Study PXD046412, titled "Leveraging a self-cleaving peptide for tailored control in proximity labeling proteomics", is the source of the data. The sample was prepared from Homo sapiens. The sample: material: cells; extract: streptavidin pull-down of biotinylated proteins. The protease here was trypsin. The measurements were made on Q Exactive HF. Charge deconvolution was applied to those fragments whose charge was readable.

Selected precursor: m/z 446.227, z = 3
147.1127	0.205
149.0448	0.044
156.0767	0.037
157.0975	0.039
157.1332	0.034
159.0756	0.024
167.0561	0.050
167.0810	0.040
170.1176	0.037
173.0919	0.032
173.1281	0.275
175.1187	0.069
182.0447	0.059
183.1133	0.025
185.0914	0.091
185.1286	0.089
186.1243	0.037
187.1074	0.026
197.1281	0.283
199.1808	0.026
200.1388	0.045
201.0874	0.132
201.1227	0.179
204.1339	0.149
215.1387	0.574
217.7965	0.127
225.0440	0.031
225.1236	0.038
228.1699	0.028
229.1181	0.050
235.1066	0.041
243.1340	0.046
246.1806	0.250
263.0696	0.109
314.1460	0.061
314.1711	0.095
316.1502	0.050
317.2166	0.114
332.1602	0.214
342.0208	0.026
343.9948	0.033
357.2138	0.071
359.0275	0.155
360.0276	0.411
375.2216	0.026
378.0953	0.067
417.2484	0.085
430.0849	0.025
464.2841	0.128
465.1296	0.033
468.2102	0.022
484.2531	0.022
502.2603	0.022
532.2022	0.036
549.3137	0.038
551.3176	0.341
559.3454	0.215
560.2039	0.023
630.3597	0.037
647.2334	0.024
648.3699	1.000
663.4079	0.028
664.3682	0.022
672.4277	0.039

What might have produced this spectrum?
SLDM[+15.9949]DSIIAEVK - very high

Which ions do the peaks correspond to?
147.1127 = y1, 246.1806 = y2, 375.2216 = y3, 559.3454 = y5, 672.4277 = y6, 201.1227 = b2, 316.1502 = b3, 228.1699 = y2-H2O, 357.2138 = y3-H2O, 502.2603 = y9-H2O++, 183.1133 = b2-H2O, 560.2039 = b5-H2O, 647.2334 = b6-H2O, 173.1281 = a2, 314.1711 = int. IAE, 378.0953 = int. DM[+15.9949]D, 465.1296 = int. DM[+15.9949]DS

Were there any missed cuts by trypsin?
No.

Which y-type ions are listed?
y1, y2, y3, y5 and y6.

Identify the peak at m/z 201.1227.
Ion b2 is the peak at m/z 201.1227: the first 2 residues (SL), charge 1+.

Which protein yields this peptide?
Keratin, type II cytoskeletal 8 (KRT8, P05787), residues 253 to 264.